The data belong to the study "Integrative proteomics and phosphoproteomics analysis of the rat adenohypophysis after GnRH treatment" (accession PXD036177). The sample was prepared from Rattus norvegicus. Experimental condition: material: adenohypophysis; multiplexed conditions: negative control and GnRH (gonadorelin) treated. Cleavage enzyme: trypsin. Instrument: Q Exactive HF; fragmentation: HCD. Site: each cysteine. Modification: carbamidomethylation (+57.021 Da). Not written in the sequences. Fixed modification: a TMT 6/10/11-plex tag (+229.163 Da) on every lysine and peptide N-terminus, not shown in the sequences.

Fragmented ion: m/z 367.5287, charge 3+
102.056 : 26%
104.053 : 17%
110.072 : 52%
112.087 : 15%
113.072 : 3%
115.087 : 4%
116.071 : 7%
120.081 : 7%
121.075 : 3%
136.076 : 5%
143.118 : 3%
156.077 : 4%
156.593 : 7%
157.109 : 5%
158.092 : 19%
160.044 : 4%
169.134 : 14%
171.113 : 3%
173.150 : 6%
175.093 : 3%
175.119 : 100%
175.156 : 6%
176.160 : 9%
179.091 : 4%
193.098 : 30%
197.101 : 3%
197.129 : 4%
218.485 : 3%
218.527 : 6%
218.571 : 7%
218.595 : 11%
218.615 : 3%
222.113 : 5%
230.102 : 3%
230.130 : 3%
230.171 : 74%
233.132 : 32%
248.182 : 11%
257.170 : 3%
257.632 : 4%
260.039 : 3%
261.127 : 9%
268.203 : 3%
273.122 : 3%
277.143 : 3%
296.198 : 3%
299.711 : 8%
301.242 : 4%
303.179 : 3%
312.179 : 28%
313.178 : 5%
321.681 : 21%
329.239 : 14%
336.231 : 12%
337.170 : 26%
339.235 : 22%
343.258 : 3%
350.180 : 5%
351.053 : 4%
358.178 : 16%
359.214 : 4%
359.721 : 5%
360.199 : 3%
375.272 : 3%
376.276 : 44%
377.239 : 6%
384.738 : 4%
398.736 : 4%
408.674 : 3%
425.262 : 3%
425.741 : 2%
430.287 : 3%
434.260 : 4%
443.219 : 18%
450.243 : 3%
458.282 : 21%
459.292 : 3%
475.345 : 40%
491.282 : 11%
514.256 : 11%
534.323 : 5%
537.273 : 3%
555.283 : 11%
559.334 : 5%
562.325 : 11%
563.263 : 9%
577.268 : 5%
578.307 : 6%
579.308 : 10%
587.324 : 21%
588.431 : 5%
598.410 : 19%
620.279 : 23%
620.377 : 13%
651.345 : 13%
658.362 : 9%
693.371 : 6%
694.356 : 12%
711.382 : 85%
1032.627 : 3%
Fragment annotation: 175.119 (y1) | 230.171 (cleaved tag) | 110.072 (imm(H)) | 312.179 (y2) | 102.056 (imm(E)) | 458.282 (b2) | 587.324 (b3) | 158.092 (y1-NH3) | 443.219 (y3) | 104.053 (imm(M)) | 112.087 (imm(R-NH3)) | 329.239 (b1) | 514.256 (y4) | 658.362 (b4) | 156.593 (y2 2+) | 157.109 (y1-H2O) | 559.334 (a3) | 222.113 (y3 2+) | 301.242 (a1) | 257.632 (y4 2+) | 430.287 (a2)
Shortlist:
1. VEEAMHR (99%)
Modified residues: only the fixed ones
Elemental formula: C43[13C]4H78N13[15N]O14S
Precursor error: -0.4 ppm
Cleavages seen: 6 of 6
Source protein: Queuine tRNA-ribosyltransferase catalytic subunit 1 (Qtrt1, Q4QR99)
Location: 171-177
Precursor neutral mass: 1099.564 Da